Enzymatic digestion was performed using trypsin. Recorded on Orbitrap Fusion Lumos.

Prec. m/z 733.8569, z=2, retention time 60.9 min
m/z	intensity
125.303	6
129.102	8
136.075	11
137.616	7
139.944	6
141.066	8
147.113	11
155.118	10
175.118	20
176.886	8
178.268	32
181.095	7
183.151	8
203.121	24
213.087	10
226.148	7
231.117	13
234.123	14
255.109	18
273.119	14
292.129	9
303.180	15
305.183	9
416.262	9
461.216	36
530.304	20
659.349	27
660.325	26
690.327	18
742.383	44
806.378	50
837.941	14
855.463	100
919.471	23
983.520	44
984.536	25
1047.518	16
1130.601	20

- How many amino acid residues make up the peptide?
  It has 12 residues.

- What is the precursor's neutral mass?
  1465.699 Da; that is (m/z − 1.00728) times 2.

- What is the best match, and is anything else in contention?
  1. GTNFQLM(ox)ENIQR (firm)

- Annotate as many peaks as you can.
  855.463 = y7-CH4SO | 806.378 = y6 | 983.520 = y8-CH4SO | 742.383 = y6-CH4SO | 659.349 = y5 | 919.471 = y7 | 175.118 = y1 | 1130.601 = y9-CH4SO | 530.304 = y4 | 255.109 = b3-H2O | 1047.518 = y8 | 303.180 = y2 | 273.119 = b3 | 416.262 = y3 | 141.066 = b2-H2O

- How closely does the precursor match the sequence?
  +0.6 ppm, based on a calculated m/z of 733.8565.

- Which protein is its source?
  Calponin-homology (CH) domain-containing protein (g.34630, A0A1B6FSC9, Cuerna arida), residues 58 to 69 (not unique: other genes encoding it, 1).

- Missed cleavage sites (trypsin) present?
  The peptide contains none.

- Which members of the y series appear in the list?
  y1, y2, y3, y4, y5, y6, y7 and y8.